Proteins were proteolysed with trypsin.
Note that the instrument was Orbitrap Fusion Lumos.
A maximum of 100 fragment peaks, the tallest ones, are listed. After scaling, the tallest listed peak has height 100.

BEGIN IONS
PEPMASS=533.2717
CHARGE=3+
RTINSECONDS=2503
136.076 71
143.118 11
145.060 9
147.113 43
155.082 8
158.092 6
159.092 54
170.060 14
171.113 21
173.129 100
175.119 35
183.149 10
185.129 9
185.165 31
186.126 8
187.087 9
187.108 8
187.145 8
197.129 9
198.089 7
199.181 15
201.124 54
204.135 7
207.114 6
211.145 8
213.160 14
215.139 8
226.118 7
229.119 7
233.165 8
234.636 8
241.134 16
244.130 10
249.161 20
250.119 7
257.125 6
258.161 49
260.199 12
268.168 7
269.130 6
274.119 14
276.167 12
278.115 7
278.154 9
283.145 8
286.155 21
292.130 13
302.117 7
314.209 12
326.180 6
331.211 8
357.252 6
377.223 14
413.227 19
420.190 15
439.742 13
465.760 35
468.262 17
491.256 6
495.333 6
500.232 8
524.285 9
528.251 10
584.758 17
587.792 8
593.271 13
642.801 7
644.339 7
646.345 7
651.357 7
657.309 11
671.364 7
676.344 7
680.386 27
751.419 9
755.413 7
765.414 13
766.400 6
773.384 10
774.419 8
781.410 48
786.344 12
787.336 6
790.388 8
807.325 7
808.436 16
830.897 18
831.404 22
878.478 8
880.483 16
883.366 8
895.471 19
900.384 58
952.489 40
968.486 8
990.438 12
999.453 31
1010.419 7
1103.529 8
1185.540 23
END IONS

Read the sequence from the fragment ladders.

In neutral form, the 3+ precursor at m/z 533.2717 has a mass of 1596.793 Da.

y ladder, read from the C-terminal end, beginning with water plus a proton (19.018):
y1 175.119: +156.101 = R
y2 276.167: +101.048 = T
y3 413.227: +137.060 = H
y4 528.251: +115.024 = D
y6 786.344: +258.093 = a gap consistent with E + E
y7 900.384: +114.040 = N
y8 999.453: +99.069 = V
y9 1185.540: +186.087 = W
Remainder from the last y ion to MH+: 412.26 = a gap (residues unknown)

b-ion ladder, read starting at the N-terminus, from a single proton (1.007):
b2 201.124: +200.117 = a gap that may be L/I + S, or T + V (this step gives no order)
b3 314.209: +113.085 = L/I

Given the precursor mass, the b ion at 314.209 and the y ion at 1185.540 break bonds that are 99.06 apart: V

So far the sequence reads <gap 200.117>LVWVN<gap 258.093>DHTR, with masses in place of the unread parts. L stands for leucine or isoleucine, which have the same mass.

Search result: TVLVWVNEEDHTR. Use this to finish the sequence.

Gap 200.117 -> TV (200.116)
Gap 258.093 -> EE (258.085)
The peptide's calculated mass is 1596.790 Da.

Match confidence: firm, 99%
Identified fragments: 175.12 (y1), 276.17 (y2), 413.23 (y3), 207.11 (y3 2+), 528.25 (y4), 786.34 (y6), 900.38 (y7), 999.45 (y8), 500.23 (y8 2+), 1185.54 (y9), 593.27 (y9 2+), 642.80 (y10 2+), 201.12 (b2), 314.21 (b3), 158.09 (y1-NH3), 258.16 (y2-H2O), 883.37 (y7-NH3), 584.76 (y9-NH3 2+), 173.13 (a2), 159.09 (imm(W))